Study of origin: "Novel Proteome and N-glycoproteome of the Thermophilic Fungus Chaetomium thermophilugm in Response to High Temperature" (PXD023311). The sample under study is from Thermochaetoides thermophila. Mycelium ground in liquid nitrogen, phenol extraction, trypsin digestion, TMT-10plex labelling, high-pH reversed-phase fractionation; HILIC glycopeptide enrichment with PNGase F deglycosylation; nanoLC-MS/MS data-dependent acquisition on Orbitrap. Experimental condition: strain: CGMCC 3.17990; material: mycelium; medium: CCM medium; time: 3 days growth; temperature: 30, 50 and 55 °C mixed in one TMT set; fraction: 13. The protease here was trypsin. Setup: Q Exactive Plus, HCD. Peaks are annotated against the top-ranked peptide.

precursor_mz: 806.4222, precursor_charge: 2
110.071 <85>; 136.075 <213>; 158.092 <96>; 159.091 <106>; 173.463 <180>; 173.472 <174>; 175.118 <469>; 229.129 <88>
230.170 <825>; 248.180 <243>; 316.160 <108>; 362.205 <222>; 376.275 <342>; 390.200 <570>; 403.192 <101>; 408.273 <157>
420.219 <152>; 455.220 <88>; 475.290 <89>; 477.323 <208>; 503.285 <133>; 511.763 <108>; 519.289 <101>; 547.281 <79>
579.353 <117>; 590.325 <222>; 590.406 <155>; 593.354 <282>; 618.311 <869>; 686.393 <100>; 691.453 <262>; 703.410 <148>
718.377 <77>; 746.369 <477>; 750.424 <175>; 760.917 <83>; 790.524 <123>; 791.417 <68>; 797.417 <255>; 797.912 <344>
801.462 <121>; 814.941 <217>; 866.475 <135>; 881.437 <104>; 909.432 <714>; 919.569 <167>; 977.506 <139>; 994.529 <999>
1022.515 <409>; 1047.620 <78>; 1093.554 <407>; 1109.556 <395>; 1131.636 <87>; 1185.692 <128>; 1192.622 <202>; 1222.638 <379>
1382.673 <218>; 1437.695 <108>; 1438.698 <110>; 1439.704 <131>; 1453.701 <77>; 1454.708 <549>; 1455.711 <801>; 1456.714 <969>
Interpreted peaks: Imm-Y (136.075), y1-NH3 (158.092), y1 (175.118), y2-NH3 (229.129), intact tag (230.170), y3-NH3 (316.160), a1 (362.205), b1 (390.200), y4-NH3 (403.192), y4 (420.219), a2 (475.290), b2 (503.285), y5 (519.289), y6 (590.325), b3 (618.311), y7 (703.410), a4 (718.377), b4 (746.369), p-H2O^2 (797.417), p-NH3^2 (797.912), y8 (866.475), a5 (881.437), b5 (909.432), y9-NH3 (977.506), y9 (994.529), b6 (1022.515), b7 (1093.554), y10 (1109.556), b8 (1192.622), y11 (1222.638)
Leading candidate: [TMT6plex]-C[Carbamidomethyl]IDQYIAVSSAR (confidence 0.99)
PTMs: a TMT 6/10/11-plex tag on the N-terminus and carbamidomethylation on C1
Chemical formula: C66[13C]4H115N18[15N]O22S
Calculated monoisotopic mass: 1610.8289 Da
Precursor mass error: +0.6 ppm
Matched intensity: 58%
Backbone bonds with an ion: 9 of 11
Measured neutral mass: 1610.830 Da
Order taken from the database: S9-A11
Probable second peptide in the scan: [TMT6plex]-IK[TMT6plex]DANGQWQEVTLTK[TMT6plex] [z=3] - y1 (376.275), y2 (477.323), y3 (590.406), y4 (691.453), y5 (790.524), y6 (919.569), y7 (1047.620), b7 (1185.692)